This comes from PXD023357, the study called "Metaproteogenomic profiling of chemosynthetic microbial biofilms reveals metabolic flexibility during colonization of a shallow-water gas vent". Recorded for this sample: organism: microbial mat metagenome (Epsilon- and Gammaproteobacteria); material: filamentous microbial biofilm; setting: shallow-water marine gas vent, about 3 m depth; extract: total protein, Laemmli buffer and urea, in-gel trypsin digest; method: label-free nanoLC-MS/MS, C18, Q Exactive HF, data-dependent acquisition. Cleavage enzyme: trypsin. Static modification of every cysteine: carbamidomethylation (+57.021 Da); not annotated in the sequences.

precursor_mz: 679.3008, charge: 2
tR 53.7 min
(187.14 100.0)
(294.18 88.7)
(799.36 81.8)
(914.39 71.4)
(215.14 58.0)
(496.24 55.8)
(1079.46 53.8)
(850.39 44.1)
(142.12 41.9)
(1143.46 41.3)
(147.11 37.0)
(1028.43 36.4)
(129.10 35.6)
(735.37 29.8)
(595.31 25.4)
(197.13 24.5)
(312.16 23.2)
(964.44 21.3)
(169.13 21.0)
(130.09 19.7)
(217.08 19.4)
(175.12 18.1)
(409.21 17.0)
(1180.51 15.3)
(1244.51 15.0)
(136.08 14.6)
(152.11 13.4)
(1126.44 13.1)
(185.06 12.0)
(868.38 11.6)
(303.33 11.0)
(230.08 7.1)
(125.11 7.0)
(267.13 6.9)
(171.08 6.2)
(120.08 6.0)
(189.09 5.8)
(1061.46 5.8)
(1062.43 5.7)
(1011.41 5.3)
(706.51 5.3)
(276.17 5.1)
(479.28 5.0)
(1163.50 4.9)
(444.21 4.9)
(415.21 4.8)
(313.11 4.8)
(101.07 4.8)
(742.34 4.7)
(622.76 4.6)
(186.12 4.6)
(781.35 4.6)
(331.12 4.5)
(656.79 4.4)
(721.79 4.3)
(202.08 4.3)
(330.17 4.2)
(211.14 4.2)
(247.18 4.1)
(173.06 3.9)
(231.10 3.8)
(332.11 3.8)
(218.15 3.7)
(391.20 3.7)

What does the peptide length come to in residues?
The peptide has 12 residues.

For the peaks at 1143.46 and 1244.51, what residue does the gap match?
The step is 101.05; threonine (T) has residue mass 101.05 and matches it.

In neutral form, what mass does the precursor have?
1356.587 Da = 2 × (m/z − 1.00728).

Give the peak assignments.
147.11 = y1 +K, 294.18 = y2 +F, 409.21 = y3 +D, 496.24 = y4 +S, 595.31 = y5 +V, 742.34 = y6 +M(+15.99), 799.36 = y7 +G, 914.39 = y8 +N(+0.98), 1028.43 = y9 +N, 1143.46 = y10 +D, 1244.51 = y11 +T, 622.76 = y11 2+, 215.14 = b2 +LT, 330.17 = b3 +D, 444.21 = b4 +N, 129.10 = y1-H2O, 130.09 = y1-NH3, 276.17 = y2-H2O, 391.20 = y3-H2O, 735.37 = y7-CH4SO, 781.35 = y7-H2O, 850.39 = y8-CH4SO, 1011.41 = y9-NH3, 1079.46 = y10-CH4SO, 1126.44 = y10-NH3, 1180.51 = y11-CH4SO, 197.13 = b2-H2O, 312.16 = b3-H2O, 187.14 = a2, 173.06 = int. N(+0.98)G, 189.09 = int. TD-CO, 202.08 = int. DN-CO, 217.08 = int. TD, 230.08 = int. DN, 313.11 = int. TDN-H2O, 331.12 = int. TDN, 120.08 = Imm-F

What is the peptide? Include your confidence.
LTDNN(+0.98)GM(+15.99)VSDFK, probability 0.99

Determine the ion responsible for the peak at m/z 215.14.
m/z: 215.14 | Ion: b2 | Description: the first 2 residues (LT), charge 1+

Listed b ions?
b2, b3 and b4.

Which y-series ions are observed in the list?
y1, y2, y3, y4, y5, y6, y7, y8, y9, y10 and y11.